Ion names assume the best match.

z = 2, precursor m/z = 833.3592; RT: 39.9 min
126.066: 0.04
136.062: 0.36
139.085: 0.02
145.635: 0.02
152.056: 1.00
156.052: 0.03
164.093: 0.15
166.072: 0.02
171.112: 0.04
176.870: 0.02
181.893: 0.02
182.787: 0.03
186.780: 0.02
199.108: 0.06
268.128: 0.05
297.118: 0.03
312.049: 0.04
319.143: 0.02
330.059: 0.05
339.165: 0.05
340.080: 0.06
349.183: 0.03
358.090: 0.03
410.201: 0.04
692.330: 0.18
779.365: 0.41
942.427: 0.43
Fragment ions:
* 349.183 = y3+
* 692.330 = y7+
* 779.365 = y8+
* 942.427 = y9+
* 199.108 = b2+
* 268.128 = b3-H3PO4+
* 339.165 = b4-H3PO4+
* 171.112 = a2+
Best match: TPS[Phospho]ASSLYSGSAQSSR [35%]; TPSAS[Phospho]SLYSGSAQSSR [30%]; TPSASS[Phospho]LYSGSAQSSR [20%]
Protein: BAR/IMD domain-containing adapter protein 2-like 2 (BAIAP2L2, Q6UXY1)
Residues: 297-312

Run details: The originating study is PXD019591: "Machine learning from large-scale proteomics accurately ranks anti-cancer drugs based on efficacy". The sample comes from Homo sapiens. The peptides result from digestion with trypsin. MS used: Q Exactive Plus.